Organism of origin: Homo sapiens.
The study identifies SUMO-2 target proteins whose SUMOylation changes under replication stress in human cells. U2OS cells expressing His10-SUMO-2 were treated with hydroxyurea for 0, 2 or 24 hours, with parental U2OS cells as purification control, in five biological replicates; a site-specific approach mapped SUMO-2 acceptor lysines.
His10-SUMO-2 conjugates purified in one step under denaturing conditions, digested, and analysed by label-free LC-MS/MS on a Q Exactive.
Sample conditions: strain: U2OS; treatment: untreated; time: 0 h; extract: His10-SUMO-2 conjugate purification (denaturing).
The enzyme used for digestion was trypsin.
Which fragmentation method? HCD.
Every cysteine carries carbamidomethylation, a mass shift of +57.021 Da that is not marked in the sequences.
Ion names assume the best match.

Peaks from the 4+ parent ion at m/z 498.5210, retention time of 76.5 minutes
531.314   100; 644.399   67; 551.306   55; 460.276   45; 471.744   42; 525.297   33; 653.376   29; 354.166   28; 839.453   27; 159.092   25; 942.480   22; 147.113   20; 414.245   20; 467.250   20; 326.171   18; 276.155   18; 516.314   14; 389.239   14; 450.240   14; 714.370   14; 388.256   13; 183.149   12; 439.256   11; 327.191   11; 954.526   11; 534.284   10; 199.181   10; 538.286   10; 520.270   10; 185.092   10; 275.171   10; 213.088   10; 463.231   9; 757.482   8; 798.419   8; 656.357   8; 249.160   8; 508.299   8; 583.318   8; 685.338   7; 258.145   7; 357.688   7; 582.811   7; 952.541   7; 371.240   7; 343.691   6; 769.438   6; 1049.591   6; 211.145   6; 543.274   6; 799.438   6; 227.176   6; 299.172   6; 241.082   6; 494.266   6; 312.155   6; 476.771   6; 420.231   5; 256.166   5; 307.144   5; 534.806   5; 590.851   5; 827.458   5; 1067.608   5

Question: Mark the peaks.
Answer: 551.306 b4, 471.744 b7 2+, 525.297 y9 2+, 653.376 y6, 839.453 y7, 159.092 imm. W, 942.480 b7, 147.113 y1, 414.245 b3, 326.171 int LDP, 276.155 b4 2+, 516.314 y5, 714.370 b5, 388.256 y4, 183.149 int PL-CO, 439.256 int LDPL, 327.191 y6 2+, 534.284 b4-NH3, 520.270 b8 2+, 185.092 int DP-CO, 275.171 y3, 213.088 int DP, 463.231 b7-NH3 2+, 258.145 b2, 357.688 b5 2+, 582.811 y10 2+, 952.541 y8, 1049.591 y9, 211.145 int PL, 299.172 int QLG, 494.266 p-NH3 4+, 476.771 y8 2+, 420.231 y7 2+, 827.458 b6

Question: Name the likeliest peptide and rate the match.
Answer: (+43.01)-TIRHYLDPLWHQLGAK
Confidence: confident